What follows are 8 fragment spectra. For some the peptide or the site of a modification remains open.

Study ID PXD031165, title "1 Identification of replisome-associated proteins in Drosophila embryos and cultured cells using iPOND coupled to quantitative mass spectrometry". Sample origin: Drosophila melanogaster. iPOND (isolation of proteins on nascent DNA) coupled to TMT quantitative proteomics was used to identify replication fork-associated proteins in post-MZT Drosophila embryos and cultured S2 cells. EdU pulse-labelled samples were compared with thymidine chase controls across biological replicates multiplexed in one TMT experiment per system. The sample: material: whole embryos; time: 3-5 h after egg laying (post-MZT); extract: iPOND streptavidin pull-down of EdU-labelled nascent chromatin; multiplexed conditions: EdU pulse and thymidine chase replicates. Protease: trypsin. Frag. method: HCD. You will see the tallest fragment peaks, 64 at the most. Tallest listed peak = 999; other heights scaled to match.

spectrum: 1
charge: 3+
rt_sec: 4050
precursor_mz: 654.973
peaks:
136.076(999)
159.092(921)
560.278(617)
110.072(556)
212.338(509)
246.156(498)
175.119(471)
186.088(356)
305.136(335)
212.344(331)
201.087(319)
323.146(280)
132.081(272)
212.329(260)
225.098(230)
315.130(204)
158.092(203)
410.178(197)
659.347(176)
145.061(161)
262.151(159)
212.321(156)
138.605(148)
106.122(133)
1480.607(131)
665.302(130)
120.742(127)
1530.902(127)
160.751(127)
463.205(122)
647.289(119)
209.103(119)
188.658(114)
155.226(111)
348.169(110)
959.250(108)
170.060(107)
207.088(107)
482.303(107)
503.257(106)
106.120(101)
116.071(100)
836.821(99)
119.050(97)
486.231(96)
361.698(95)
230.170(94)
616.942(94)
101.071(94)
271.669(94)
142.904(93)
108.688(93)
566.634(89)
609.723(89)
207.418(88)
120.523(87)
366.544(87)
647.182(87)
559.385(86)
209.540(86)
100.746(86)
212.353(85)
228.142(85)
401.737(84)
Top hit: no reliable match

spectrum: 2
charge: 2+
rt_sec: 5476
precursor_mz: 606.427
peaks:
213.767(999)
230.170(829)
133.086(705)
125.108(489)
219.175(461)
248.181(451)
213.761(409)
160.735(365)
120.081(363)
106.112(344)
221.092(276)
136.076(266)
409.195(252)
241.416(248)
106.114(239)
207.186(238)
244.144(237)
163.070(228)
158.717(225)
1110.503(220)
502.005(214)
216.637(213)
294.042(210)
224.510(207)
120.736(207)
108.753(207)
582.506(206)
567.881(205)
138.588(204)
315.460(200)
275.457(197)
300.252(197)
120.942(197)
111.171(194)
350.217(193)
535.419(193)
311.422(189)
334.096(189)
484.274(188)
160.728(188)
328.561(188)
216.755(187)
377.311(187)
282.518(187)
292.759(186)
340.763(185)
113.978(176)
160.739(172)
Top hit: no peptide assigned

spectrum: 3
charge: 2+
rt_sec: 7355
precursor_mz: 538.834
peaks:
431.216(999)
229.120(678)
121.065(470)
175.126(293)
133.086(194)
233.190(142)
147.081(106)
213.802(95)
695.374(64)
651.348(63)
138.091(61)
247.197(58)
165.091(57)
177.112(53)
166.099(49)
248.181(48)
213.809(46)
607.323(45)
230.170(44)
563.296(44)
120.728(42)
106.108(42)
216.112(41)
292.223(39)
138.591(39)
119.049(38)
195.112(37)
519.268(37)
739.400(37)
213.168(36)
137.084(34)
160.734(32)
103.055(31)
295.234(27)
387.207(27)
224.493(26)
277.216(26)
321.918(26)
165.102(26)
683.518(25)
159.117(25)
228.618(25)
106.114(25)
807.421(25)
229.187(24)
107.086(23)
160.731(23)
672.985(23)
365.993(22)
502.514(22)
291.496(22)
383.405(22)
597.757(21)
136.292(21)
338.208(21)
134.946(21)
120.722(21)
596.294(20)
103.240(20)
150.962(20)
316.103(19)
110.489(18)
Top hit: not identified

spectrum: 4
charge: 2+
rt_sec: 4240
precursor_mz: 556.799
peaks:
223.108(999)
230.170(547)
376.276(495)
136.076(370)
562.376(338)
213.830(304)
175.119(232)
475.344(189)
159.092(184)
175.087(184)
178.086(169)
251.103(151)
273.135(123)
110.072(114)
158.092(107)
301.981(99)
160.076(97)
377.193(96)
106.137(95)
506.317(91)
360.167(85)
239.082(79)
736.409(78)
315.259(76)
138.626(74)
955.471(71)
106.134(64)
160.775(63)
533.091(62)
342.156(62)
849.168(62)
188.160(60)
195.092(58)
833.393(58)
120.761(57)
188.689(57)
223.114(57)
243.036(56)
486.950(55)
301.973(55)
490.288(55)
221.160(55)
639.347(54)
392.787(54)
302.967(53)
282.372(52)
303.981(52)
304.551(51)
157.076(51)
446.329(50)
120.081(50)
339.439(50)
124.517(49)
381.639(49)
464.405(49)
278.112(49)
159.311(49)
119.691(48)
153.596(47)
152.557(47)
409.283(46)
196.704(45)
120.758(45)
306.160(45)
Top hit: none found

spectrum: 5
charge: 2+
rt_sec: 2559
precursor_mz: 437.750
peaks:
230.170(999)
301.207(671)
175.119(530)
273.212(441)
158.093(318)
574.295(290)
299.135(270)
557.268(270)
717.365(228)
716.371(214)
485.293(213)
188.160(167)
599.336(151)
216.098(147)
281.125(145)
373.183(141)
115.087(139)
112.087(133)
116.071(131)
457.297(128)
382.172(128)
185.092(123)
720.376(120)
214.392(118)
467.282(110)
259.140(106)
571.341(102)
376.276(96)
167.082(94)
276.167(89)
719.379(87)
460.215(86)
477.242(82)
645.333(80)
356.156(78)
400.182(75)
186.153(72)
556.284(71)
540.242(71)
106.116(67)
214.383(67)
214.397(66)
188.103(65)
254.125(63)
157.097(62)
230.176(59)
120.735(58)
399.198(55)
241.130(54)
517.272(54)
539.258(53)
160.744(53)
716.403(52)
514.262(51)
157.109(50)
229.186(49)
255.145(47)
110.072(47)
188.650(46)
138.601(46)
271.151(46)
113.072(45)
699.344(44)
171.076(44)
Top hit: [+229.1629]-AGAAAER
Estimated confidence: 50%
Other candidates: something unlisted, 50%
Annotation: tag ion = 230.170, b1 = 301.207, y1 = 175.119, a1 = 273.212, y1-NH3 = 158.093, y6 = 574.295, y6-NH3 = 557.268, imm R-NH3 = 112.087, y5^2 = 259.140, b5 = 571.341, y6-H2O = 556.284, y5 = 517.272, y1-H2O = 157.109

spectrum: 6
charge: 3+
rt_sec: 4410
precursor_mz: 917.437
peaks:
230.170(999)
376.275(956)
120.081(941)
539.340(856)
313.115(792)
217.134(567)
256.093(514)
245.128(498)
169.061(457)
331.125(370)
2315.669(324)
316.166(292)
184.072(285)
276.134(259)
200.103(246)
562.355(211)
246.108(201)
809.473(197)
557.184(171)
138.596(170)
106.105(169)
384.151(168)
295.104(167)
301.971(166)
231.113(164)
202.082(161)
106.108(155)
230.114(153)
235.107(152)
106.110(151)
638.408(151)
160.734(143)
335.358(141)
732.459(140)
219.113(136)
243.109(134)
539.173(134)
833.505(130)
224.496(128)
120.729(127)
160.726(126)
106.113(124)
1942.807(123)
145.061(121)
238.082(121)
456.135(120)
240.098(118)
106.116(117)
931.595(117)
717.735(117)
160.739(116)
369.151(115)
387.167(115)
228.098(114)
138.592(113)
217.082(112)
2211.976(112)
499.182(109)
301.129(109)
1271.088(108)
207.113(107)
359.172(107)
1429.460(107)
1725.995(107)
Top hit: [+42.0106]-SGSGANPFAQFQESFTQDGNVYK[+229.1629]
Estimated confidence: 60%
Other candidates: something unlisted, 40%
Annotation: tag ion = 230.170, y1 = 376.275, imm F = 120.081, y2 = 539.340, b4-H2O = 313.115, b3-H2O = 256.093, b2-H2O = 169.061, b4 = 331.125, int. PFA = 316.166, int. GSG-H2O = 184.072, a3 = 246.108, y5 = 809.473, b5-H2O = 384.151, int. GSG = 202.082, y3 = 638.408, int. GAN = 243.109, b21 = 2211.976, b6-NH3 = 499.182, int. NPF = 359.172

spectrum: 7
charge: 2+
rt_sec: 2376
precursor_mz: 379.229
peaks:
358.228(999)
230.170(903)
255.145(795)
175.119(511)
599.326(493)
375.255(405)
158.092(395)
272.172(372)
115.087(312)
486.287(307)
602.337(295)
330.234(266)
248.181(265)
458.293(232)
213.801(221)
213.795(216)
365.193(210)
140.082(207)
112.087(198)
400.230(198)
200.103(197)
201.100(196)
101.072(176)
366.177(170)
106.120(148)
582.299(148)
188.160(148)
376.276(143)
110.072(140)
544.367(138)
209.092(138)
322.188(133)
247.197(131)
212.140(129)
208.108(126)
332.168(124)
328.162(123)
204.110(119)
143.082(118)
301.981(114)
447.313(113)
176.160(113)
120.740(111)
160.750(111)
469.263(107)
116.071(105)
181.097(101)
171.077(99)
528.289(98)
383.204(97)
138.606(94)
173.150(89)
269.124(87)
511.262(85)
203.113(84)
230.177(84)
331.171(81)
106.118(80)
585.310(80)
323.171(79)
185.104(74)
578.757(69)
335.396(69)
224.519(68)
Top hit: no peptide assigned

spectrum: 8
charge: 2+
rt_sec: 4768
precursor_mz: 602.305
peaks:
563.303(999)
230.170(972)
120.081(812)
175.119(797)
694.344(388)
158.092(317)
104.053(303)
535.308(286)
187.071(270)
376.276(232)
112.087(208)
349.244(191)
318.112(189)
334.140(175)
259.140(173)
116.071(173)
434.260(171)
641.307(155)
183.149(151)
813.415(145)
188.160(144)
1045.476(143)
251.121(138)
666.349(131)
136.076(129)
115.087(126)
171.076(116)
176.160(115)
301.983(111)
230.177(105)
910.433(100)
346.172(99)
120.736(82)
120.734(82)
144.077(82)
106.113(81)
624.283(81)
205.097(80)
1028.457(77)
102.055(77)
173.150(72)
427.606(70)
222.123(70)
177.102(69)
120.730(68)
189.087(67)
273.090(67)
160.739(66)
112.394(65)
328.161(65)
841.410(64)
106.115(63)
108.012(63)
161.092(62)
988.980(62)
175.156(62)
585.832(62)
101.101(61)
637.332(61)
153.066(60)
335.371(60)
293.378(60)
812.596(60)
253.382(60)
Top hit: [+229.1629]-FGEMFSTR
Estimated confidence: 60%
Other candidates: something unlisted, 40%
Annotation: b3 = 563.303, tag ion = 230.170, imm F = 120.081, y1 = 175.119, b4 = 694.344, y1-NH3 = 158.092, imm M = 104.053, a3 = 535.308, int. GE = 187.071, imm R-NH3 = 112.087, a1 = 349.244, int. GEM = 318.112, y2-NH3 = 259.140, b2 = 434.260, y5 = 641.307, a5 = 813.415, a4 = 666.349, int. ST-H2O = 171.076, b6-H2O = 910.433, y3-NH3 = 346.172, y5-NH3 = 624.283, imm E = 102.055, int. ST = 189.087, b5 = 841.410, int. ST-CO = 161.092